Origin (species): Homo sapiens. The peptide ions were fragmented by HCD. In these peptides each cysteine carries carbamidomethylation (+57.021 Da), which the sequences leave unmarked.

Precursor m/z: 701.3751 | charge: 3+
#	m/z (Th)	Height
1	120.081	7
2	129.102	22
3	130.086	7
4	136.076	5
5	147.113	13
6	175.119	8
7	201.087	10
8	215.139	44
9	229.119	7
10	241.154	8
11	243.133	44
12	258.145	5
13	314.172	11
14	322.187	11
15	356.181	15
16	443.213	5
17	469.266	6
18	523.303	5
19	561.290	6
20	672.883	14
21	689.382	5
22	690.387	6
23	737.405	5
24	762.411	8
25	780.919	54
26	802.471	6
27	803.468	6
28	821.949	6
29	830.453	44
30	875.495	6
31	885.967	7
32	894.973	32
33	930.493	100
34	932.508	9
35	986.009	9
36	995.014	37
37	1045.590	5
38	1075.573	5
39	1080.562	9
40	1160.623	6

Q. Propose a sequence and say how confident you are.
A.
- LEAEVSELRAELSSLQTAR - very high

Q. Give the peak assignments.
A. 175.119 y_1 | 762.411 y_7 | 875.495 y_8 | 1075.573 y_10 | 672.883 y_12^2 | 737.405 y_13^2 | 780.919 y_14^2 | 830.453 y_15^2 | 894.973 y_16^2 | 930.493 y_17^2 | 995.014 y_18^2 | 243.133 b_2 | 314.172 b_3 | 443.213 b_4 | 885.967 y_16-H2O^2 | 986.009 y_18-H2O^2 | 1080.562 b_10-H2O | 215.139 a_2 | 201.087 EA internal | 229.119 EV internal

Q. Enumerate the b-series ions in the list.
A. b2, b3 and b4.

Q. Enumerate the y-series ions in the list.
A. y1, y7, y8, y10, y12, y13, y14, y15, y16, y17 and y18.